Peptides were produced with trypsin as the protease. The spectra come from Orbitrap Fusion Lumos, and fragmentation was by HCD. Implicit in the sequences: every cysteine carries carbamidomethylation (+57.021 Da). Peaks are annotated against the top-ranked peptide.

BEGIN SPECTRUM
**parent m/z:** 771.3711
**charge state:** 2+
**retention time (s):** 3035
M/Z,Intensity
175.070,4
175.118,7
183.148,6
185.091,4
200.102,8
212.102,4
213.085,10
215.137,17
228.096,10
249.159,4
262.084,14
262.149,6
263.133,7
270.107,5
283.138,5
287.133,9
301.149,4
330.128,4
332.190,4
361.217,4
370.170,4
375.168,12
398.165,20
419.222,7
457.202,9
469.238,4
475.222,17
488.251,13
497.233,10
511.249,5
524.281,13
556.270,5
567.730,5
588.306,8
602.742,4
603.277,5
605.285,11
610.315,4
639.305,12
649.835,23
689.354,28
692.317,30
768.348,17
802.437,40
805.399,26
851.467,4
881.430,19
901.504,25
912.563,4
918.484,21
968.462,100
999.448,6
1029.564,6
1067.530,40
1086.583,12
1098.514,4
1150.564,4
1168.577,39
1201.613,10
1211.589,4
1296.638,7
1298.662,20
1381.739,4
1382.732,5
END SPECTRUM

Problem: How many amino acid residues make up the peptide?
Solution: 14 amino acid residues.

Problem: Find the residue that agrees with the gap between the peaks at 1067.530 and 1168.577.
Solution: Subtraction gives 101.047, which matches the residue mass of threonine (T) (101.048).

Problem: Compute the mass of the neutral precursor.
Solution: Applying (m/z − 1.00728) × 2 yields 1540.728 Da.

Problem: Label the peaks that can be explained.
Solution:
m/z 175.118: y1 +R
m/z 262.149: y2 +S
m/z 361.217: y3 +V
m/z 524.281: y4 +Y
m/z 639.305: y5 +D
m/z 768.348: y6 +E
m/z 881.430: y7 +L
m/z 968.462: y8 +S
m/z 1067.530: y9 +V
m/z 1168.577: y10 +T
m/z 1296.638: y11 +Q
m/z 175.070: b2 +SS
m/z 1150.564: y10-18
m/z 228.096: b3-18
m/z 457.202: b5-18
m/z 556.270: b6-18
m/z 283.138: internal AQT-18
m/z 287.133: internal SAQ
m/z 301.149: internal AQT

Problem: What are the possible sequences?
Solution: {"SSAQTVSLEDYVSR": 0.99}

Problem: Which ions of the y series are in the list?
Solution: y1, y2, y3, y4, y5, y6, y7, y8, y9, y10 and y11.

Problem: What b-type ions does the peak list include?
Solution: b2.

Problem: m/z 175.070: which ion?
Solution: The peak at m/z 175.070 is the ion b2, which here means the first 2 residues (SS), charge 1+.

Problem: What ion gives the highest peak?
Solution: For m/z 968.462, the assignment is y8: the last 8 residues (SLEDYVSR), charge 1+.